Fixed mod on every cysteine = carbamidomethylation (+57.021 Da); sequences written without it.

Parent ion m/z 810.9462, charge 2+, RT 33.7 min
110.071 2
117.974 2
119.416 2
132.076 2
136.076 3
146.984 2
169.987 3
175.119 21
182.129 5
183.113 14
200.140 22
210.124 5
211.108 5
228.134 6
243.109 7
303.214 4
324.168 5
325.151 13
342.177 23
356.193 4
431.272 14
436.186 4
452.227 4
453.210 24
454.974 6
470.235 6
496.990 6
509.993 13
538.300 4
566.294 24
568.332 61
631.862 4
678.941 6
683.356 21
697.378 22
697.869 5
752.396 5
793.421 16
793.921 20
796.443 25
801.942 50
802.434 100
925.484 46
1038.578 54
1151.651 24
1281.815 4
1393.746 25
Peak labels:
ion	m/z
prec-NH3++	802.434
y_4	568.332
y_8	1038.578
prec-H2O++	801.942
y_7	925.484
y_6	796.443
y_11	1393.746
b_4-NH3	453.210
y_9	1151.651
b_5-NH3	566.294
b_3	342.177
y_11++	697.378
a_2	200.140
y_1	175.119
y_5	683.356
y_3	431.272
b_3-NH3	325.151
internal-NQ	243.109
b_4	470.235
b_2	228.134
b_2-NH3	211.108
b_3-H2O	324.168
b_2-H2O	210.124
internal-NQL	356.193
b_4-H2O	452.227
y_2	303.214
Imm-H	110.071
Possible sequences:
#1 QVNQLLELDHQKR [99%]
Formula: C69H117N23O22
Calculated mass: 1619.8744 Da
Mass error: +2.2 ppm
Explained intensity: 83%
Bonds covered: 11 of 12
Protein: COP9 signalosome complex subunit 2 (COPS2, P61201)
Species: Homo sapiens
Stretches of unproven order: Q1-V2

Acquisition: Source species: Homo sapiens. Acquired with HCD fragmentation.